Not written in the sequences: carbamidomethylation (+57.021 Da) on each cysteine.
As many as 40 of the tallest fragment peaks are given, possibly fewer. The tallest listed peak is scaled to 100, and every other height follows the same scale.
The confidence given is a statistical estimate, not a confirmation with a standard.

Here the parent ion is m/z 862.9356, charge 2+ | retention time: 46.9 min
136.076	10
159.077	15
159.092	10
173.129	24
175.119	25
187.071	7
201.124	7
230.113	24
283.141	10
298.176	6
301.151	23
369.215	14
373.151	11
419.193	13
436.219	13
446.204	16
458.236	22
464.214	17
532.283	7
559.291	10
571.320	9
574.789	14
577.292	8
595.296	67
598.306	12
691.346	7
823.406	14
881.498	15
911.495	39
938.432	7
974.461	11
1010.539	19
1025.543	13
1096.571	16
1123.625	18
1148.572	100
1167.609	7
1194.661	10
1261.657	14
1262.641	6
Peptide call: TGAAYLPLDLDHPADR
Confidence in the match: high, 99%
Chemical formula: C76H117N21O25 | Protein: Amino acid adenylation domain-containing protein (OGH68_30815, A0ABY6IFC3) | Precursor neutral mass: 1723.857 Da
Assignments:
m/z 136.076: imm. Y
m/z 159.077: b2
m/z 175.119: y1
m/z 187.071: int AD
m/z 230.113: b3
m/z 283.141: b4-H2O
m/z 301.151: b4
m/z 436.219: a5
m/z 446.204: b5-H2O
m/z 458.236: y4
m/z 464.214: b5
m/z 559.291: b6-H2O
m/z 574.789: y10(2+)
m/z 595.296: y5
m/z 691.346: int PLDLDH
m/z 823.406: y7
m/z 938.432: y8
m/z 1148.572: y10
m/z 1261.657: y11
Probable second peptide in the scan: WADWAANPATAPEAVR, charge 2, m/z 863.42; its peaks: b3 373.151, y5 571.320, y9 911.495, y10 1025.543, y11 1096.571, y12 1167.609

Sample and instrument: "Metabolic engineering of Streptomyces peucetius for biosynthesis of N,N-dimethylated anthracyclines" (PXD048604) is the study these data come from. This one is from Streptomyces peucetius subsp. caesius. For digestion, trypsin was used. The measurements used Q Exactive HF as the mass spectrometer and HCD for fragmentation.